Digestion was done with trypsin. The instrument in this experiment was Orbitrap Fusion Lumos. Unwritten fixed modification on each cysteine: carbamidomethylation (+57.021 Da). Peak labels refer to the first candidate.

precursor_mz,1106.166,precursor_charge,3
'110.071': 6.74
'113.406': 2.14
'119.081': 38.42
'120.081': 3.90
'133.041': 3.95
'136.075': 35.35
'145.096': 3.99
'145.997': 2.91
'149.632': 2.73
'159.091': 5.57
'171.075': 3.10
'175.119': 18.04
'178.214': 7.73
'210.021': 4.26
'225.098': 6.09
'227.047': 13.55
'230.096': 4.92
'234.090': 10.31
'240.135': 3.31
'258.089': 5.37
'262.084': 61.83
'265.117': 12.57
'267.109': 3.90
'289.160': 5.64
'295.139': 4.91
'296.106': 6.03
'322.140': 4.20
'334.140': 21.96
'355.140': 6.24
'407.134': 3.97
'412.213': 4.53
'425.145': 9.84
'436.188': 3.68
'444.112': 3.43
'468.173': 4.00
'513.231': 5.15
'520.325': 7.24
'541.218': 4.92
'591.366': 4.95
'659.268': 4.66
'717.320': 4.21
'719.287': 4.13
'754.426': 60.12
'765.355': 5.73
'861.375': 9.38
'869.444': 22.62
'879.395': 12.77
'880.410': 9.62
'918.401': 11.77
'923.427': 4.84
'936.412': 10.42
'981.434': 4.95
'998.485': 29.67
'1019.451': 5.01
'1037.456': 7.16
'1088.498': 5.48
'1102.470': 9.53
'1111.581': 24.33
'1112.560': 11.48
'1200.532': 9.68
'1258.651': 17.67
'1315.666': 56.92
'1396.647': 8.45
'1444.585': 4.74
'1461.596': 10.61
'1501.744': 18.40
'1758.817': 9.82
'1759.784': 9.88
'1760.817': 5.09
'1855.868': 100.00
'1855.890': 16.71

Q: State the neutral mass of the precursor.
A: The neutral mass is 3315.476 Da, from (m/z − 1.00728) × 3.

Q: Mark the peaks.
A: 110.071 [immonium H] | 120.081 [immonium F] | 133.041 [immonium C(cam)] | 136.075 [immonium Y] | 159.091 [immonium W] | 175.119 [y1] | 225.098 [internal HS] | 230.096 [internal PC-CO] | 234.090 [a2] | 258.089 [internal PC] | 262.084 [b2] | 265.117 [internal YT] | 267.109 [internal EH] | 322.140 [internal YTG] | 355.140 [internal PPC] | 407.134 [b3-H2O] | 425.145 [b3] | 520.325 [y4] | 541.218 [internal PPCW] | 591.366 [y5] | 719.287 [b7-H2O] | 754.426 [y6] | 869.444 [y7] | 998.485 [y8] | 1088.498 [y18-H2O++] | 1111.581 [y9] | 1258.651 [y10] | 1315.666 [y11] | 1444.585 [b14-NH3] | 1461.596 [b14] | 1501.744 [y12] | 1758.817 [y14] | 1855.890 [y15]

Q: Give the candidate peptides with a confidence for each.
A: TCYTGPGGTVEHSNPPCWGFLEDYAFVVR - 99%

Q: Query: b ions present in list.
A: b2, b3 and b14.

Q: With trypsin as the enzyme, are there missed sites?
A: Zero.